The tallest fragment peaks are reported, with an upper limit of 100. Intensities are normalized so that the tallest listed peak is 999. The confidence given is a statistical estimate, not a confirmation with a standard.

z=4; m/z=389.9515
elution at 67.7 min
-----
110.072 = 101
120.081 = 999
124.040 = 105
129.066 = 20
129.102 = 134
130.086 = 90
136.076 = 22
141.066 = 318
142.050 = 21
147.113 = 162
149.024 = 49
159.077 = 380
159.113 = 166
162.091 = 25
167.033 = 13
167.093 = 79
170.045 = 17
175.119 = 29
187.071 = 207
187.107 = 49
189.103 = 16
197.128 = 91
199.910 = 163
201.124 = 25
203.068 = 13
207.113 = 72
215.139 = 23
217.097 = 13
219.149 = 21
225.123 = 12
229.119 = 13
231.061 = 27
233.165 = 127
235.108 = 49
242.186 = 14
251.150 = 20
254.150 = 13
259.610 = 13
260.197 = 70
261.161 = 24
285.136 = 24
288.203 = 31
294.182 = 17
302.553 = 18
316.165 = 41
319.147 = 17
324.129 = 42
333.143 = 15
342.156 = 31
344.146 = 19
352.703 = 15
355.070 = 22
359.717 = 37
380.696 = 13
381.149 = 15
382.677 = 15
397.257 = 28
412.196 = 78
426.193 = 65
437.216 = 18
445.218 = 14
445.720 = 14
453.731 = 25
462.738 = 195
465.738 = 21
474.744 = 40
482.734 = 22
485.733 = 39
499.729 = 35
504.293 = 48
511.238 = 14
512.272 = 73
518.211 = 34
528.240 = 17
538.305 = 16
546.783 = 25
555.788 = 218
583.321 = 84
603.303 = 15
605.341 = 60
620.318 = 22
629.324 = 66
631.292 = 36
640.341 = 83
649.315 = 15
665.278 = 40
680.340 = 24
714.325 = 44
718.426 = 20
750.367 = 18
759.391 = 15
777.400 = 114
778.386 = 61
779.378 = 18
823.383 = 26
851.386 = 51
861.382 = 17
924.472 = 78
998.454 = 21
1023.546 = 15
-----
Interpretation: GEIFSVFHGE[+57.0215]HLK
Match confidence: 0.65
Also possible: GEIFSVFHGEH[+57.0215]LK, probability 0.10; GEIFSVFH[+57.0215]GEHLK, probability 0.10
The doubt is over which residue is modified.
Fragment ions (best match): y1 147.113 | y2 260.197 | y3 397.257 | y4 583.321 | y5 640.341 | y6 777.400 | y7 924.472 | y7^2+ 462.738 | y8 1023.546 | y8^2+ 512.272 | y9^2+ 555.788 | y10^2+ 629.324 | b2 187.071 | y1-H2O 129.102 | y1-NH3 130.086 | y2-H2O 242.186 | y6-H2O 759.391 | y7-H2O^2+ 453.731 | y9-H2O^2+ 546.783 | y10-H2O^2+ 620.318 | a2 159.077 | int. SV-CO 159.113 | int. SV 187.107 | int. FS-CO 207.113 | int. FS-H2O 217.097 | int. IF-CO 233.165 | int. FS 235.108 | int. HL 251.150 | int. IF 261.161 | int. FH 285.136 | int. E[+57.0215]H 324.129 | int. FHG 342.156 | int. HGE[+57.0215] 381.149 | int. E[+57.0215]HL 437.216 | int. HGE[+57.0215]H 518.211 | imm H 110.072 | imm F 120.081

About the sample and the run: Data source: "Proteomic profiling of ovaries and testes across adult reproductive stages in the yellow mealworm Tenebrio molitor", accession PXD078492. Sample from Tenebrio molitor. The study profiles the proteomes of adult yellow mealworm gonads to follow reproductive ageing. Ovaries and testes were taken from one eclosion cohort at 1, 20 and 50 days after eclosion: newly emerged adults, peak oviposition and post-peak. Conditions of this sample: material: ovary; time: 1 days post-eclosion. Digestion: trypsin. Fragmentation was carried out by HCD, with Q Exactive HF as the instrument.